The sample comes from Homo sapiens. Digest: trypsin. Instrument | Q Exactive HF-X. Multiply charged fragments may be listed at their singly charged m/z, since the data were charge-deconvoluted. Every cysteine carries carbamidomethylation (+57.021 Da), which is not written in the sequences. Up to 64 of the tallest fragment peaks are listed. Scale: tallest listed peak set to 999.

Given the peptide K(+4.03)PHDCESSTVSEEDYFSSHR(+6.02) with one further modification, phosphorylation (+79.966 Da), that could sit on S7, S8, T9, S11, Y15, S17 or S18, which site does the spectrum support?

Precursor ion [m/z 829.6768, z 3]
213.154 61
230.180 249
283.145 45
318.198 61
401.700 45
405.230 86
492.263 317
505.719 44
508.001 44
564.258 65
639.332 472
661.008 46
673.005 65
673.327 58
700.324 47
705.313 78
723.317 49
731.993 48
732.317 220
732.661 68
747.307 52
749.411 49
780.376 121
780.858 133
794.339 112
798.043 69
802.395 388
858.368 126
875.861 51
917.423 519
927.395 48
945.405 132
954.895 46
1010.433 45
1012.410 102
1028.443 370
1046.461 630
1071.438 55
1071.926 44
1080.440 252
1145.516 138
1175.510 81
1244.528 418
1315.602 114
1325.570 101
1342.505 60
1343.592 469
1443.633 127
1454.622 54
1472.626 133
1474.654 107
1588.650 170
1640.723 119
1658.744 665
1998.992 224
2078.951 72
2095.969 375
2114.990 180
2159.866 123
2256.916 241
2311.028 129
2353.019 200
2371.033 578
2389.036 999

Judged by b10 at 1145.516 and y10 at 1342.505, the fit is to S11 and not to T9. Supporting ion data: b8 at 945.405, b10 at 1145.516 and y10 at 1342.505. Fit: S11, not S8. The ion evidence from b7 at 858.368, b8 at 945.405 and b10 at 1145.516 matches a modified S11 and not a modification on S7. site: S11 | peptide: K(+4.03)PHDCESSTVS(+79.97)EEDYFSSHR(+6.02).

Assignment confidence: 98%
Explained peaks: 213.154 is b2-NH3, 230.180 is b2, 318.198 is y2, 401.700 is y6^2, 405.230 is y3, 492.263 is y4, 564.258 is b10-H2O^2, 639.332 is y5, 794.339 is b14-H3PO4^2, 802.395 is y6, 858.368 is b7, 875.861 is b15-H3PO4^2, 917.423 is y7, 927.395 is b8-H2O, 945.405 is b8, 1028.443 is b9-H2O, 1046.461 is b9, 1080.440 is y18-H3PO4^2, 1145.516 is b10, 1175.510 is y9, 1244.528 is y10-H3PO4, 1342.505 is y10, 1343.592 is b12-H3PO4, 1472.626 is b13-H3PO4, 2159.866 is y18-H3PO4, 2256.916 is y19-H3PO4